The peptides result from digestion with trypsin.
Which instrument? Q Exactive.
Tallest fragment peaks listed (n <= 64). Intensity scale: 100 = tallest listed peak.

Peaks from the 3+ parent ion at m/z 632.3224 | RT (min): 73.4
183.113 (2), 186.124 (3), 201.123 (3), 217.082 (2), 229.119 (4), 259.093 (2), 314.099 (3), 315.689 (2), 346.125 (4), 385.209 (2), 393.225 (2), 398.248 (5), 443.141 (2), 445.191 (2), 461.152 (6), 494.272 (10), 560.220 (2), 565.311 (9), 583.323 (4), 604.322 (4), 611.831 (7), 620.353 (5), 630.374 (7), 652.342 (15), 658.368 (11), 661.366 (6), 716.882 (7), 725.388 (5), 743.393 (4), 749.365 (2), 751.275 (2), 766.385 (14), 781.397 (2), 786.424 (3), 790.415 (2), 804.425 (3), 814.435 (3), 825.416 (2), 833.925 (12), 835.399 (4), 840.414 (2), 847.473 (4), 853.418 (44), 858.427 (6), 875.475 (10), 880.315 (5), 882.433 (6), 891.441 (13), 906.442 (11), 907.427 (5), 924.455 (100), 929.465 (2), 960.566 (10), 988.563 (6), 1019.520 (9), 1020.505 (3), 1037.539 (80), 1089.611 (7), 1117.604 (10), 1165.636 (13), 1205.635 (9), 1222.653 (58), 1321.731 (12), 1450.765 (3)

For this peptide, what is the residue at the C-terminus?
Arginine, symbol R.

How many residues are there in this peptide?
18 residues.

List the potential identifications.
- IDSEEVGKIASNSATAFR (99%)

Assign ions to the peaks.
924.455 = y9+; 1037.539 = y10+; 1222.653 = y12+; 853.418 = y8+; 652.342 = y6+; 766.385 = y7+; 891.441 = y17++; 1165.636 = y11+; 1321.731 = y13+; 833.925 = y16++; 906.442 = y9-H2O+; 494.272 = y4+; 1019.520 = y10-H2O+; 565.311 = y5+; 1205.635 = y12-NH3+; 611.831 = y12++; 716.882 = y14-H2O++; 858.427 = b8+; 461.152 = internal DSEE; 882.433 = y17-H2O++; 661.366 = y13++; 907.427 = y9-NH3+; 346.125 = internal SEE; 835.399 = y8-H2O+; 583.323 = y11++; 229.119 = b2+; 1020.505 = y10-NH3+; 186.124 = internal GK; 201.123 = a2+; 1450.765 = y14+; 217.082 = internal SE; 840.414 = b8-H2O+; 749.365 = y7-NH3+; 393.225 = y3+; 781.397 = y15-H2O++; 790.415 = y15++; 259.093 = internal EE; 445.191 = b4+; 825.416 = y16-NH3++

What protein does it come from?
Collagen alpha-3(VI) chain (Col6a3, E9PWQ3), residues 1778 to 1795.

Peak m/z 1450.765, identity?
The ion observed at m/z 1450.765 is y14+. It represents the last 14 residues (EVGKIASNSATAFR), charge 1+.

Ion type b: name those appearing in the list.
b2, b4 and b8.